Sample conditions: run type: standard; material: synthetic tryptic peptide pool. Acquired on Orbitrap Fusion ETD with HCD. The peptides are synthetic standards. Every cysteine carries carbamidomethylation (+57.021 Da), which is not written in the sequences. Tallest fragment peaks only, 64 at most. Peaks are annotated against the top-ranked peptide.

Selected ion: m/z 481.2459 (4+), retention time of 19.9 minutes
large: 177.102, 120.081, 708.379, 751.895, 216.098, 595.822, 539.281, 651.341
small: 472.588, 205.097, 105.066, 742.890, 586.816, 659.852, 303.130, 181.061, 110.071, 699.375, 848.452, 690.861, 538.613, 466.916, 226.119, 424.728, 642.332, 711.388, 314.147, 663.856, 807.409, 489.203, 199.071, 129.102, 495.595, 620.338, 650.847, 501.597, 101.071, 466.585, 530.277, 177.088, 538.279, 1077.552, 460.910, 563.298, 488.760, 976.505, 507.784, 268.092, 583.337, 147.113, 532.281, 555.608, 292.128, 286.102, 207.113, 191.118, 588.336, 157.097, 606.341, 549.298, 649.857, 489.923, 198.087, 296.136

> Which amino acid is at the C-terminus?
Glycine [G].

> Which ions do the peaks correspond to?
Imm-Q	101.071
Imm-H	110.071
Imm-F	120.081
y2	177.088
a2	177.102
internal SQ-H2O	198.087
b2	205.097
internal SQ	216.098
internal PQ	226.119
b3	292.128
y3-H2O	296.136
internal SQS	303.130
y3	314.147
y7++	424.728
y12+++	472.588
y8++	488.760
b5-H2O	489.203
y13+++	501.597
y9-H2O++	530.277
y9++	539.281
y5	583.337
y10-H2O++	586.816
y10++	595.822
y11-H2O++	650.847
y11-NH3++	651.341
y11++	659.852
y12-H2O++	699.375
y12++	708.379
y6	711.388
y13-H2O++	742.890
y13++	751.895
y14-NH3++	807.409
y7	848.452
y8	976.505
y9	1077.552

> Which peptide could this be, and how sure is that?
GFSQSPQLTQHQRIHTG
Estimated confidence: 99%